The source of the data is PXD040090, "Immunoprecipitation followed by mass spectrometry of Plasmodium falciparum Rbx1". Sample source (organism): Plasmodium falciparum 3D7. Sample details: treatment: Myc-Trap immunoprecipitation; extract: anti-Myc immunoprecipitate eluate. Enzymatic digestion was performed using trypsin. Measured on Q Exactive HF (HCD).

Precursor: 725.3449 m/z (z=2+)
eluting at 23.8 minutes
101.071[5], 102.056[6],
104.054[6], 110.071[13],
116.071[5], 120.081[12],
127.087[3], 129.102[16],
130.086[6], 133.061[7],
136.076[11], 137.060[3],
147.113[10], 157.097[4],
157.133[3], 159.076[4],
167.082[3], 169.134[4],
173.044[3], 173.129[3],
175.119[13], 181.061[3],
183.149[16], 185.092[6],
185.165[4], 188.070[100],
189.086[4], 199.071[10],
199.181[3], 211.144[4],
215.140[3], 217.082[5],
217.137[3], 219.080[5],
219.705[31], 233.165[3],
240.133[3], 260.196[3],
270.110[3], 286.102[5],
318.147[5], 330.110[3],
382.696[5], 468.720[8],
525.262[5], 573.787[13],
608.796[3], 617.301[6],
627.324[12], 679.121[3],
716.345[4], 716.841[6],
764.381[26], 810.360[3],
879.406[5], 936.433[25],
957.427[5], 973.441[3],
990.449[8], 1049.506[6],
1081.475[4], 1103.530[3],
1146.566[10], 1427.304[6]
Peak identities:
| m/z | ion |
|---|---|
| 102.056 | a1 |
| 110.071 | imm H |
| 120.081 | imm F |
| 175.119 | y1 |
| 189.086 | a2 |
| 199.071 | b2-18 |
| 217.082 | b2 |
| 286.102 | b3-18 |
| 382.696 | y6^2 |
| 468.720 | y8^2 |
| 525.262 | y9^2 |
| 573.787 | y10^2 |
| 608.796 | y11-17^2 |
| 617.301 | y11^2 |
| 627.324 | y5 |
| 764.381 | y6 |
| 879.406 | y7 |
| 936.433 | y8 |
| 1049.506 | y9 |
| 1146.566 | y10 |
Call: ESSPIGDHGTFFR (almost certain)
Modified residues: none
Share of listed intensity explained: 36%
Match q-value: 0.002
Residues the ladder does not order: E1-S2, G9-F12